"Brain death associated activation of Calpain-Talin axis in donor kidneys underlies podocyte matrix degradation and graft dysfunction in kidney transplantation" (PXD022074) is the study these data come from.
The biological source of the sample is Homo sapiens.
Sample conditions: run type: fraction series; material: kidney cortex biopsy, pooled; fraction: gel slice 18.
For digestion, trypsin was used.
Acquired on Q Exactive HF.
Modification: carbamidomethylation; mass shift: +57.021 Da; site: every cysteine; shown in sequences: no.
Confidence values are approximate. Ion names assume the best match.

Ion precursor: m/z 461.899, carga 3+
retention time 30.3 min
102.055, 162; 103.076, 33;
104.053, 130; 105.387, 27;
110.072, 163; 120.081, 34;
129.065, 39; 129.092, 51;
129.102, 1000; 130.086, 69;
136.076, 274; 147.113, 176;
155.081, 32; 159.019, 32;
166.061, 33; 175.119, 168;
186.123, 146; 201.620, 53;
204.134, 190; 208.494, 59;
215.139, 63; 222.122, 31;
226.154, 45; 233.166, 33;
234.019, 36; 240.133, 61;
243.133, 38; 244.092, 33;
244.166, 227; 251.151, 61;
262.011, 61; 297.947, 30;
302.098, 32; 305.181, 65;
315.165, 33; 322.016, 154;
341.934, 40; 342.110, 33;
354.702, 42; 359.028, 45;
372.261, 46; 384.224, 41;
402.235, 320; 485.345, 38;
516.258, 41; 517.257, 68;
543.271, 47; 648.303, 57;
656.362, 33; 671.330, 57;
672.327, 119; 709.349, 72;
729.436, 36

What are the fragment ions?
147.113 y1 +K | 204.134 y2 +G | 305.181 y3 +T | 402.235 y4 +P | 201.620 y4^2 | 517.257 y5 +D | 648.303 y6 +M | 243.133 b2 +LE | 129.102 y1-H2O | 130.086 y1-NH3 | 186.123 y2-H2O | 384.224 y4-H2O | 215.139 a2 | 102.055 immonium E | 104.053 immonium M | 136.076 immonium Y

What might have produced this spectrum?
#1 LEKTTYMDPTGK [0.99]